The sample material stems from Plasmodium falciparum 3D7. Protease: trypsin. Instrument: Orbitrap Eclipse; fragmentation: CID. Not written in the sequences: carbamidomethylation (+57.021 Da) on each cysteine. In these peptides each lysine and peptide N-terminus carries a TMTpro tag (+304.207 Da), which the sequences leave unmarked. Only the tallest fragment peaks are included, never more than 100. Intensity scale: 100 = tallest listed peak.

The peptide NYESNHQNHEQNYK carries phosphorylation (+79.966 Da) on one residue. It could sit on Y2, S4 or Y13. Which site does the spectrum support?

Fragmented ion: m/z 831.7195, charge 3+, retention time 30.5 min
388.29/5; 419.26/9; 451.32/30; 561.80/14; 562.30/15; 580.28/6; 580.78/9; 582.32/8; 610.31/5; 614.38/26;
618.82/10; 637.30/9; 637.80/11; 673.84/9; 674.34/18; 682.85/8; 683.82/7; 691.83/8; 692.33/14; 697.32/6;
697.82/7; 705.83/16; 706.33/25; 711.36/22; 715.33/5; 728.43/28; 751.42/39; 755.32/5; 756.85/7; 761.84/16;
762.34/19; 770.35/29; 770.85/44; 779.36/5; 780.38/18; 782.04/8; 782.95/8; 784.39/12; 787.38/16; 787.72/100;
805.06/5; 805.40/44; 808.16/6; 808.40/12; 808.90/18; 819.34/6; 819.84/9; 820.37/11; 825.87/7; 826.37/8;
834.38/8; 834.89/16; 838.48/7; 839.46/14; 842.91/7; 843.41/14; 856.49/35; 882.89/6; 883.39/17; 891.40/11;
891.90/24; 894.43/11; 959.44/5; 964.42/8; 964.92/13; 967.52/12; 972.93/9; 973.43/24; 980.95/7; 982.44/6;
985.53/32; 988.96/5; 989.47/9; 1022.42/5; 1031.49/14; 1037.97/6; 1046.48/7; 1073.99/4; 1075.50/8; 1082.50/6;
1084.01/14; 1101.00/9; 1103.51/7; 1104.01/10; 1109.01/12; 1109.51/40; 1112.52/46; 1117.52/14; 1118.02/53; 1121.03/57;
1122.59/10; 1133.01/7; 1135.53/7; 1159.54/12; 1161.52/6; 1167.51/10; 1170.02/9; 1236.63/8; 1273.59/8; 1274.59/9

The ion evidence from b2 at 582.32, b3 at 711.36 and y11++ at 891.90 matches a modified S4 and not a modification on Y2. There is a fit between y3 at 728.43, y4 at 856.49 and y5 at 985.53 and S4, and none between y3 at 728.43, y4 at 856.49 and y5 at 985.53 and Y13. Site: S4. Peptide: NYES[Phospho]NHQNHEQNYK.

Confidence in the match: 0.99
Identified fragments:
- y1, 451.32
- y2, 614.38
- y3, 728.43
- y4, 856.49
- y5, 985.53
- y6, 1122.59
- y6++, 561.80
- y7, 1236.63
- y7++, 618.82
- y8++, 682.85
- y10++, 808.40
- y11++, 891.90
- b1, 419.26
- b2, 582.32
- b3, 711.36
- b10++, 819.34
- y4-H2O, 838.48
- y4-NH3, 839.46
- y5-H2O, 967.52
- y7-NH3++, 610.31
- y8-H2O++, 673.84
- y8-NH3++, 674.34
- y11-H3PO4++, 842.91
- y11-H2O++, 882.89
- y11-NH3++, 883.39
- y13-H3PO4++, 988.96
- b4-H3PO4, 780.38
- b5-H3PO4, 894.43
- b6-H3PO4, 1031.49
- b7-H3PO4, 1159.54
- b7-H3PO4++, 580.28
- b8-H3PO4, 1273.59
- b8-H3PO4++, 637.30
- b9-H3PO4++, 705.83
- b10-H3PO4++, 770.35
- b11-H3PO4++, 834.38
- b12-H3PO4++, 891.40
- b13-H3PO4++, 972.93
- y6++ iso1, 562.30
- b8-H3PO4++ iso1, 637.80
- b9-H3PO4++ iso1, 706.33
- b10-H3PO4++ iso1, 770.85
- y10++ iso1, 808.90
- b10++ iso1, 819.84
- y13-H3PO4++ iso1, 989.47
- b8-H3PO4 iso1, 1274.59